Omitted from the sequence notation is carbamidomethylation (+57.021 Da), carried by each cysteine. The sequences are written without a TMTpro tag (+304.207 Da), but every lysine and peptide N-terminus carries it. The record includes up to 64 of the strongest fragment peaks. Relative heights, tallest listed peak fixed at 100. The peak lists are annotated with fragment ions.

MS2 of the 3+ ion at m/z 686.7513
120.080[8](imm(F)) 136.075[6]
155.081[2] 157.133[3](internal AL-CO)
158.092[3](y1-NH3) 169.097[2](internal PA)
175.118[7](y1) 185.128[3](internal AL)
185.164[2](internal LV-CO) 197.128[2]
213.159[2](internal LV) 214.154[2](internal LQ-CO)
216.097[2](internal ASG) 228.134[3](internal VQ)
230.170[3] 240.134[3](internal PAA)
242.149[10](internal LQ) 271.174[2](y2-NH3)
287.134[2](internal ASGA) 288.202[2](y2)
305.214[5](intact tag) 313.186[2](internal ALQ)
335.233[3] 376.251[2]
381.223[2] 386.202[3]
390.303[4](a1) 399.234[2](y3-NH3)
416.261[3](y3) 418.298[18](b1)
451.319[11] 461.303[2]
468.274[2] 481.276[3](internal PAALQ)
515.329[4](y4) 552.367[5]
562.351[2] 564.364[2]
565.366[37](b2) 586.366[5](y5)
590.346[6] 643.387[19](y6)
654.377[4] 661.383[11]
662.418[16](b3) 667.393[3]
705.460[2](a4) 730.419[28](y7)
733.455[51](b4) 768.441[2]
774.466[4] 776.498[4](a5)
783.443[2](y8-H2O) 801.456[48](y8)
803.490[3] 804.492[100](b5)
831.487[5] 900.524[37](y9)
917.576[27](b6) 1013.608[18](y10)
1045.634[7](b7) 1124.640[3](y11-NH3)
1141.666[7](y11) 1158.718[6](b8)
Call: IFPAALQLVASGAVQLR (confident)
Chemical formula: C89[13C]7H161N23[15N]2O24
Monoisotopic mass: 2057.2322 Da
Mass error: -0.1 ppm
Matched intensity: 86%
Bond coverage: 16 of 16
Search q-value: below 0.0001
Protein match: Trifunctional purine biosynthetic protein adenosine-3 (Gart, Q64737)
Position in protein: 983-999
Protein's organism: Mus musculus
Measured neutral mass: 2057.232 Da

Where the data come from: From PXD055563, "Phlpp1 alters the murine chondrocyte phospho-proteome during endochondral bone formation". The sample comes from Mus musculus. The sample: material: chondrocytes; extract: total protein (unenriched); fraction: 09. Digestion was done with trypsin. Acquisition was done on Orbitrap Fusion Lumos.